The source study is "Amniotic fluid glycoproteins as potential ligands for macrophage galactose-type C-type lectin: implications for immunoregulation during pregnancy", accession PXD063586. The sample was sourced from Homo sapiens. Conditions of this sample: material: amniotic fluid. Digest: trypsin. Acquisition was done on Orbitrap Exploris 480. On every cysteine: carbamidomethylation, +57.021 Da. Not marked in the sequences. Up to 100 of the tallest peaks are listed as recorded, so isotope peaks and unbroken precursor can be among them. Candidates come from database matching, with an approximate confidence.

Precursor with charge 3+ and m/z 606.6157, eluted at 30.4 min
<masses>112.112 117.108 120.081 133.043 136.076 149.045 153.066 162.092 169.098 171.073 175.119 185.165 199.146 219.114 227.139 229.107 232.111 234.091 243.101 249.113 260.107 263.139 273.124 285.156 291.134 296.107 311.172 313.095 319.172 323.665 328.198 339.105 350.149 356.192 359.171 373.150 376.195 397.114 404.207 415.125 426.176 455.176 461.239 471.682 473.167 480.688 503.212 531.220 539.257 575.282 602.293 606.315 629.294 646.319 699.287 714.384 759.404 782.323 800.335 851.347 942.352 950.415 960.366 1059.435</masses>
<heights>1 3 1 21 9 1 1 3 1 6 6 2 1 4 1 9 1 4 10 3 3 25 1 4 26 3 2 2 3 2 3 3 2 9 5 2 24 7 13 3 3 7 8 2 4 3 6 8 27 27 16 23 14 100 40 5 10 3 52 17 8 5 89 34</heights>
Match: [+26.0157]-TYLGNALVCTCYGGSR (prob. 0.85)
Mods: an acetaldehyde adduct on the N-terminus
Calculated monoisotopic mass: 1816.8236 Da
Precursor error: +0.9 ppm
Explained intensity: 75%
Ion assignments: b6 = 646.32, y8 = 960.37, y7 = 800.34, y6 = 699.29, y9 = 1059.44, b5 = 575.28, y5 = 539.26, b2 = 291.13, a2 = 263.14, y4 = 376.20, Imm-C(cam) = 133.04, b6-NH3 = 629.29, b7 = 759.40, Imm-Y = 136.08, internal LGNA = 356.19, y8-H2O = 942.35, b4 = 461.24, y1 = 175.12, y4-NH3 = 359.17, internal LGN = 285.16, y3 = 319.17, y8^2 = 480.69, internal VC = 260.11, y7-H2O = 782.32, y8-H2O^2 = 471.68, y6^2 = 350.15, internal VC-CO = 232.11, b2-H2O = 273.12